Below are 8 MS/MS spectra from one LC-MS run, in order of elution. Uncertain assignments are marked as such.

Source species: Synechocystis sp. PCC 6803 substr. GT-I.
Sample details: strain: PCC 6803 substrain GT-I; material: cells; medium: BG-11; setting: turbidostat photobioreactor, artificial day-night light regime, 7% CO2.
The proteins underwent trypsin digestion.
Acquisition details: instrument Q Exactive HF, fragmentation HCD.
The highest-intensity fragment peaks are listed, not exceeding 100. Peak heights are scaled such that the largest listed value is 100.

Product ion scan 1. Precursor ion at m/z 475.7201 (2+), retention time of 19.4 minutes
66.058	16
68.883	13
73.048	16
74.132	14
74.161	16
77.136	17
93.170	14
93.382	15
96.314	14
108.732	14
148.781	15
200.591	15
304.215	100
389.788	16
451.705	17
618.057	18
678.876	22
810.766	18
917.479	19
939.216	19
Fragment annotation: none
Proposed peptides: unidentified
Precursor neutral mass: 949.426 Da

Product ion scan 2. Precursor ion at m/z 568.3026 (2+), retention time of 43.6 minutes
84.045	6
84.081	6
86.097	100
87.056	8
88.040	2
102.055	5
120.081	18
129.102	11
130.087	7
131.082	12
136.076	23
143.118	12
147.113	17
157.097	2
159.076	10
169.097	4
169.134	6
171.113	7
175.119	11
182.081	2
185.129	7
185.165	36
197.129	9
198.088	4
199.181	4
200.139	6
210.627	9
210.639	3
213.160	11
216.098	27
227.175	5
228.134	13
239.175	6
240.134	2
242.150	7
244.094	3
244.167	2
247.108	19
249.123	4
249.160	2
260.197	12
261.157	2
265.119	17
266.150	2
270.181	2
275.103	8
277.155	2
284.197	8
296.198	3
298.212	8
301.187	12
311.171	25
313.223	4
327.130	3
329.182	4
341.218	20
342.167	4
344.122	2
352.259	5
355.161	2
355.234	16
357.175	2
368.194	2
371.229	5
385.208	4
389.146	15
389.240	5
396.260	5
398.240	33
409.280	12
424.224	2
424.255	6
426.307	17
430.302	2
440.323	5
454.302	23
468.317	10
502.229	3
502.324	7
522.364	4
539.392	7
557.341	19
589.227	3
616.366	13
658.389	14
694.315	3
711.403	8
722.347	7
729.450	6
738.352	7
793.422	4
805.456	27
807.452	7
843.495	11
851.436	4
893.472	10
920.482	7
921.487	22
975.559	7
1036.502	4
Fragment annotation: 86.10 is imm. L/I, 136.08 is imm. Y, 341.22 is internal LNL, 147.11 is y1, 265.12 is a2, 389.15 is b3-H2O, 616.37 is y5, 260.20 is y2, 129.10 is y1-H2O, 843.50 is y7, 87.06 is imm. N, 275.10 is b2-H2O, 130.09 is y1-NH3, 502.32 is y4, 729.45 is y6, 84.05 is imm. E-H2O, 84.08 is imm. K-NH3, 371.23 is y3-H2O, 102.06 is a1, 389.24 is y3, 502.23 is b4-H2O, 357.18 is internal NLE
Proposed peptides:
* EYNLNLELK [0.99]
Formula: C51H82N12O17 | Species: Synechocystis sp. | Precursor neutral mass: 1134.591 Da | Order not shown by the fragments: E1-Y2

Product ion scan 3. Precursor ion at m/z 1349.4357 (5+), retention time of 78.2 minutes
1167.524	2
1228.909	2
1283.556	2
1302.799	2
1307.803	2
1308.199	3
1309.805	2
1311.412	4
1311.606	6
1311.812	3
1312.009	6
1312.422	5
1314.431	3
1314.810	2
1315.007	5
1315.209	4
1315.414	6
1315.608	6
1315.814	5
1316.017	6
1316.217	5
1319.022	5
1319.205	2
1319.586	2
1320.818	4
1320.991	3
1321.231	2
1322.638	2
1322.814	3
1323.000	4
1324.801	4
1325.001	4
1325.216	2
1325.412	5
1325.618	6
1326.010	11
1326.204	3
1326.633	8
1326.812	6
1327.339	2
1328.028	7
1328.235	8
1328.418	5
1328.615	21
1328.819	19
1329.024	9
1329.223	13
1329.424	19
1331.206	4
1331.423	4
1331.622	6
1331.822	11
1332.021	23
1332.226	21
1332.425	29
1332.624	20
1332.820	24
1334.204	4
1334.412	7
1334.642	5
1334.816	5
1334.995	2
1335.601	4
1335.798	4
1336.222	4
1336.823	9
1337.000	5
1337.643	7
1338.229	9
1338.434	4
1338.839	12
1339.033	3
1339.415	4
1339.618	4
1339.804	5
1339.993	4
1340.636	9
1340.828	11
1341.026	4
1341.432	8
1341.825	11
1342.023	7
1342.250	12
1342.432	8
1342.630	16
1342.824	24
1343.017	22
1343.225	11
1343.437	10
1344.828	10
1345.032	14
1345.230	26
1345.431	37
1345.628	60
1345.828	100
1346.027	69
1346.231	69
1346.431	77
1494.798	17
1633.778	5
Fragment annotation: none
Proposed peptides: unknown
Precursor neutral mass: 6742.142 Da

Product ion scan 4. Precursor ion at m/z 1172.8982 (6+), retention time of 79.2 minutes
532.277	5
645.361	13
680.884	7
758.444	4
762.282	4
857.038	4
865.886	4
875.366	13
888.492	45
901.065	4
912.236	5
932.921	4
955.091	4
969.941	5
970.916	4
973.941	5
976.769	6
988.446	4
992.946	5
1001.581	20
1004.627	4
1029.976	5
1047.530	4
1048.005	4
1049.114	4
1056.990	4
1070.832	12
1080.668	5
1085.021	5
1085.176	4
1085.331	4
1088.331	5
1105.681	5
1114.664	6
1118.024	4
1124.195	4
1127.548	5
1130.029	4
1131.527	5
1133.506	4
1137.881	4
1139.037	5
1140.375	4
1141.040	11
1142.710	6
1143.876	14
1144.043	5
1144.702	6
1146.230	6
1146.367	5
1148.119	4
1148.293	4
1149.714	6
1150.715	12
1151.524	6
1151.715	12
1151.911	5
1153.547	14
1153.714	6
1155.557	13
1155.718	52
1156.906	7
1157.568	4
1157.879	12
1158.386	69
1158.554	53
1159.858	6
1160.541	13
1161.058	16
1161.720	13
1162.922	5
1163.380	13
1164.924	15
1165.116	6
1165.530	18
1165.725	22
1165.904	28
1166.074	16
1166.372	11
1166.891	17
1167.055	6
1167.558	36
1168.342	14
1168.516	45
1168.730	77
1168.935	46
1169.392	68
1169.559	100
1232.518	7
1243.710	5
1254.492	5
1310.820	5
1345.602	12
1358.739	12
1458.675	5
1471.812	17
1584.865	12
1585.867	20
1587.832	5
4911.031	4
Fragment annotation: none
Proposed peptides: unknown
Precursor neutral mass: 7031.346 Da
Several fragments fit a peptide of similar m/z: SDAETEEILDEILPEAFAVVR (2+, m/z 1173.59): 762.28 is b7, 875.37 is b8, 888.49 is y8, 988.45 is b9, 1001.58 is y9, 1114.66 is y10, 1232.52 is b11, 1243.71 is y11, 1345.60 is b12, 1358.74 is y12, 1471.81 is y13

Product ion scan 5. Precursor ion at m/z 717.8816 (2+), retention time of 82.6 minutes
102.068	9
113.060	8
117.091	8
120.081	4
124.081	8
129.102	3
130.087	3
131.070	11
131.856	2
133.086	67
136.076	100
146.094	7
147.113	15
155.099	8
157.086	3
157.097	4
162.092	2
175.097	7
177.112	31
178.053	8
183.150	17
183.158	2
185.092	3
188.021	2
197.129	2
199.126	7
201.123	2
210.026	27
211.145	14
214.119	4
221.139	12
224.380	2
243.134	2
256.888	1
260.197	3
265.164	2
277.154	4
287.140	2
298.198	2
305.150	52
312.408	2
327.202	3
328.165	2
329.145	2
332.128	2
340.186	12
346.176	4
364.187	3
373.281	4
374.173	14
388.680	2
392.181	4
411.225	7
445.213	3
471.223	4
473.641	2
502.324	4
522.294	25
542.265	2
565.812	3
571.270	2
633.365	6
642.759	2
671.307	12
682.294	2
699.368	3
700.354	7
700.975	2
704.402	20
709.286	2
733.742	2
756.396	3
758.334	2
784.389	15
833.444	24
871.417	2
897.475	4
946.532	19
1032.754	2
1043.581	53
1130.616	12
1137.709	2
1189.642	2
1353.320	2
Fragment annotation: none
Proposed peptides: no peptide assigned
Precursor neutral mass: 1433.749 Da

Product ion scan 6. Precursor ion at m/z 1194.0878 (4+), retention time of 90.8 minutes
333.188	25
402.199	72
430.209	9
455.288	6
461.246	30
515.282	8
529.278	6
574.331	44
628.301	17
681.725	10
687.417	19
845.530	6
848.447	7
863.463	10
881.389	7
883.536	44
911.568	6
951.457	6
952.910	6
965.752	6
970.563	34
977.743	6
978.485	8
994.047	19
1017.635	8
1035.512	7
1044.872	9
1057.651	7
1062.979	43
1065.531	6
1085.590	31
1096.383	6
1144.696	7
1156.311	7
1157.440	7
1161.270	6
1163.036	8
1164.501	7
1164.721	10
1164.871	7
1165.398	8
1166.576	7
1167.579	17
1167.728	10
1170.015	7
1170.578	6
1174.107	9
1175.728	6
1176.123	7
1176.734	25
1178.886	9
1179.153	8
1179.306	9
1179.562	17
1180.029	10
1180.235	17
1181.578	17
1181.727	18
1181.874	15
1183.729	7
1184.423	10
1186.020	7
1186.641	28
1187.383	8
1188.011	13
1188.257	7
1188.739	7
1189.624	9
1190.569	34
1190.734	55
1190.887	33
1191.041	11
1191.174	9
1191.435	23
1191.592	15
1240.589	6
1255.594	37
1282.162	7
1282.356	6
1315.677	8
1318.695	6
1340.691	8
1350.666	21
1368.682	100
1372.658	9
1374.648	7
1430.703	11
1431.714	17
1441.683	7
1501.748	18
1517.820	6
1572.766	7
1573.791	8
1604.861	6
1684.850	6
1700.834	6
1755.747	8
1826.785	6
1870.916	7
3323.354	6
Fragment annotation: none
Proposed peptides: none found
Precursor neutral mass: 4772.322 Da

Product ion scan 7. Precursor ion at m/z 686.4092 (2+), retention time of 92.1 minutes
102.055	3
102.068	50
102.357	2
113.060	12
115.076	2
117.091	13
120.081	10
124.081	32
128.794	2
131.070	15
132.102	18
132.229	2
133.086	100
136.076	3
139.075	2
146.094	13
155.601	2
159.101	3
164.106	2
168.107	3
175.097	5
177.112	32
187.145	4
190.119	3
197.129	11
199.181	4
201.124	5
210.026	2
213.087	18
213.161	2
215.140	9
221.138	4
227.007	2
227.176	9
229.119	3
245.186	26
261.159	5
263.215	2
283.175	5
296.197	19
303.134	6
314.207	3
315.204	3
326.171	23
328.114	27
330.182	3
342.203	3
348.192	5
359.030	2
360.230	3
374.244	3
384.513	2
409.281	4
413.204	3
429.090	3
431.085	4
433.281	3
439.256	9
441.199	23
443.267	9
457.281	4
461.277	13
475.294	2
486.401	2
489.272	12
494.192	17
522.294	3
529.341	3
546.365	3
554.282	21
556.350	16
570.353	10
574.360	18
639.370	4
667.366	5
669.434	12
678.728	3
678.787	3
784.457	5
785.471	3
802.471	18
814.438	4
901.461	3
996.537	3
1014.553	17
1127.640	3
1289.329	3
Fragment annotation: 328.11 is internal DPD, 245.19 is y2, 441.20 is internal LDPD, 326.17 is internal LDP, 296.20 is b3-H2O, 132.10 is y1, 802.47 is b7, 574.36 is b5, 1014.55 is b9, 556.35 is b5-H2O, 461.28 is b4, 489.27 is internal FLLD, 669.43 is b6-H2O, 197.13 is b2-H2O, 570.35 is y5, 120.08 is imm. F, 439.26 is internal LLDP, 215.14 is b2, 443.27 is b4-H2O, 227.18 is y2-H2O, 348.19 is internal TVF, 667.37 is y6-H2O, 784.46 is b7-H2O, 187.15 is a2, 342.20 is internal LLD, 1127.64 is b10, 330.18 is internal TVF-H2O, 996.54 is b9-H2O, 360.23 is internal VFL, 314.21 is b3, 433.28 is a4, 374.24 is internal FLL, 546.37 is a5
Proposed peptides:
* LTVFLLDPDLLL [0.98]
Formula: C67H110N12O18 | Species: Synechocystis sp. | Precursor neutral mass: 1370.804 Da | Order not shown by the fragments: L1-T2, L6-D7, P8-D9

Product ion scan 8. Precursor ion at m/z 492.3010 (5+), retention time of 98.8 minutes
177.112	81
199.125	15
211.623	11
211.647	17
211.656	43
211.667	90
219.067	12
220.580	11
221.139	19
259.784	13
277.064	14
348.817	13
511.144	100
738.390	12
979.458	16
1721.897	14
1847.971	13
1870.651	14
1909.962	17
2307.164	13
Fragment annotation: none
Proposed peptides: no confident match
Precursor neutral mass: 2456.469 Da